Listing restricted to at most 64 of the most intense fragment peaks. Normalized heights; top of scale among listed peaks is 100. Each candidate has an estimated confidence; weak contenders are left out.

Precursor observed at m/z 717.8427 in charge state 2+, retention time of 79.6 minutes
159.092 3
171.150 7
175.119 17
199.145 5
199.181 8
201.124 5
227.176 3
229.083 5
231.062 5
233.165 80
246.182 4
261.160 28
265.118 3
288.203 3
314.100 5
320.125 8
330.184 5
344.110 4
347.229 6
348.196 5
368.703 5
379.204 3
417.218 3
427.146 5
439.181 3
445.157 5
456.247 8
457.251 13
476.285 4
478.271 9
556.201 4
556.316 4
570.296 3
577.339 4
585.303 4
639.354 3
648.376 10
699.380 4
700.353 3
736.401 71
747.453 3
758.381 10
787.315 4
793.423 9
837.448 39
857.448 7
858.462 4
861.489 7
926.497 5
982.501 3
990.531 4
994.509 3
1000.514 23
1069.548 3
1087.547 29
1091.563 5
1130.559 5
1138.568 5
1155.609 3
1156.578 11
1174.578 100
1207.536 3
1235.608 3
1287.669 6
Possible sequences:
1) (ac)-ADDTENVAVMTVK, good
Theoretical neutral mass: 1433.6708 Da
Mass error: +0.0 ppm
Backbone bonds with an ion: 9 of 12
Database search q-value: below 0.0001
Observed mass: 1433.671 Da
Residues the ladder does not order: A1-D2, N6-V7, V12-K13
Labelled peaks: [(246.182, "y2"), (347.229, "y3"), (478.271, "y4"), (577.339, "y5"), (648.376, "y6"), (861.489, "y8"), (990.531, "y9"), (229.083, "b2"), (344.110, "b3"), (445.157, "b4"), (787.315, "b7"), (427.146, "b4-H2O")]
Probable co-eluting peptide: FLSSYTPYSTIR [z=2] - y1 175.119, b2 261.160, y2 288.203, y4 476.285, y6 736.401, y7 837.448, y8 1000.514, y9 1087.547, y10 1174.578, y11 1287.669

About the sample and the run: The sample was obtained from Bombyx mori. The sample: material: whole animal; time: pupa, day 3 post-pupation; stage: pupa. Enzyme: trypsin. Mass spectrometer: Orbitrap Exploris 480. Fragmentation method: HCD.